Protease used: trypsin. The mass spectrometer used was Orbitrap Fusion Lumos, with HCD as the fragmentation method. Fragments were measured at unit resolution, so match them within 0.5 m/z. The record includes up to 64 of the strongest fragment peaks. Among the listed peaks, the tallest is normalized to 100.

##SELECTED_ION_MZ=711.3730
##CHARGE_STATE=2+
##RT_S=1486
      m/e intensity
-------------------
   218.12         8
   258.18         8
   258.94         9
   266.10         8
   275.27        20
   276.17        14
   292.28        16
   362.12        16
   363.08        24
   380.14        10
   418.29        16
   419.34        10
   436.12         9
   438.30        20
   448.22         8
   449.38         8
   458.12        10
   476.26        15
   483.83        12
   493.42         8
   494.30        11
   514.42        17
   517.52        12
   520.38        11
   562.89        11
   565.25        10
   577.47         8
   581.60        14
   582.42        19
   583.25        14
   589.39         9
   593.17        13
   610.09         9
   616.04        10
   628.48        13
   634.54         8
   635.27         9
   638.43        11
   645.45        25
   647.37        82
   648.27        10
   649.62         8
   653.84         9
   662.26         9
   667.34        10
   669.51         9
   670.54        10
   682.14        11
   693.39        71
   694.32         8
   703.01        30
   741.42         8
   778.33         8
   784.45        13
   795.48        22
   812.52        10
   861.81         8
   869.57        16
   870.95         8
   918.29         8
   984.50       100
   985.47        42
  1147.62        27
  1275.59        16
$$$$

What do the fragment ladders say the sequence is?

Precursor m/z 711.3730, charge 2+, neutral mass 1420.731 Da.

b ladder (N-terminus first), start = proton (1.007):
b? 514.42: +513.41 = unidentified residues
b? 628.48: +114.06 = N
b? 741.42: +112.94 = L/I
b? 812.52: +71.10 = A
b? 869.57: +57.05 = G
b? 984.50: +114.93 = D
b? 1147.62: +163.12 = Y
b? 1275.59: +127.97 = K/Q
From the last b ion to the whole peptide (MH+, less water): 128.14 = K/Q

Sequence with mass gaps: {513.41}NLAGDY(K/Q)(K/Q). L stands for leucine or isoleucine, which have the same mass.

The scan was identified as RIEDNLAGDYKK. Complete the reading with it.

Gap 513.41 -> RIED (513.255)
The whole peptide comes to 1420.731 Da, against 1420.731 measured.

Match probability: 99%
Peak labels:
* 275.27 = y2
* 438.30 = y3
* 514.42 = b4
* 628.48 = b5
* 741.42 = b6
* 812.52 = b7
* 869.57 = b8
* 984.50 = b9
* 1147.62 = b10
* 1275.59 = b11
* 258.18 = y2-NH3
* 795.48 = b7-NH3
* 784.45 = a7
* 985.47 = b9 iso1